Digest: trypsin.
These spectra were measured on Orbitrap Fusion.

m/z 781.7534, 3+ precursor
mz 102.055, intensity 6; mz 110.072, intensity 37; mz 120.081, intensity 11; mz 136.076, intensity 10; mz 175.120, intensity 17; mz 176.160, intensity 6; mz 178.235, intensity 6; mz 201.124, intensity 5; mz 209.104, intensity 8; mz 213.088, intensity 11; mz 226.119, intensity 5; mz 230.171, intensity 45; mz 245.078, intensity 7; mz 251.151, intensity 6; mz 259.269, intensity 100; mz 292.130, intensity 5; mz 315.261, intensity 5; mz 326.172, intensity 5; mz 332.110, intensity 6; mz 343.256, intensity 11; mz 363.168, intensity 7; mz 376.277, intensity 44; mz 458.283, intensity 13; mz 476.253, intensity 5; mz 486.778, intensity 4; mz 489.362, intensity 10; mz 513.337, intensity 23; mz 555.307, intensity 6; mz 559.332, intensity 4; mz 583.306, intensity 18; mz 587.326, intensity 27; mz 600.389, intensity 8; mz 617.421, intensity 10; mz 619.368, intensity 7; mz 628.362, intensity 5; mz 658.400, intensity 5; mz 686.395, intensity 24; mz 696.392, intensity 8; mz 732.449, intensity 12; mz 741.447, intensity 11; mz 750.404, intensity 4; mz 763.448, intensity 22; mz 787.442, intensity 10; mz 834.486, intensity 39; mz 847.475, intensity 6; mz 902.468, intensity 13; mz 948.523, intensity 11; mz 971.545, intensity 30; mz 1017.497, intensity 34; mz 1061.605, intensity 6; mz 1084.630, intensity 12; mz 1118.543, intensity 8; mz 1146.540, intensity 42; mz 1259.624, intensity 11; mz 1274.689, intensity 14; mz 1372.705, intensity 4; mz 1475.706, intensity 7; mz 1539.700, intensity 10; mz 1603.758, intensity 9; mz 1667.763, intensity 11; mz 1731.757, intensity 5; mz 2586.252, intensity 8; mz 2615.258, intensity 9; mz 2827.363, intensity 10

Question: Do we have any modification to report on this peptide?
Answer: Yes, list a TMT 6/10/11-plex tag on the N-terminus.

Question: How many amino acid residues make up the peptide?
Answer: Residue count: 18.

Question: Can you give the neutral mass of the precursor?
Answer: It comes to 2342.238 Da, via (m/z − 1.00728) × 3.

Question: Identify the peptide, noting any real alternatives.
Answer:
1. (+229.16)-IDEVTDDEILHAYQLIAR (very strong, 99%)

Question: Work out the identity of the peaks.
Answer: 102.055 Imm-E | 110.072 Imm-H | 136.076 Imm-Y | 175.120 y1 | 201.124 int VT | 209.104 int HA | 230.171 whole tag | 245.078 int DE | 251.151 int LH | 292.130 int YQ | 315.261 a1 | 332.110 int TDD | 343.256 b1 | 363.168 int AYQ | 458.283 b2 | 476.253 int AYQL | 559.332 a3 | 587.326 b3 | 600.389 y5 | 658.400 a4 | 686.395 b4 | 763.448 y6 | 787.442 b5 | 834.486 y7 | 902.468 b6 | 971.545 y8 | 1017.497 b7 | 1084.630 y9 | 1118.543 a8 | 1146.540 b8 | 1259.624 b9 | 1372.705 b10

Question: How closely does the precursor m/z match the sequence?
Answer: We calculate m/z 781.7513, so the error is +2.7 ppm.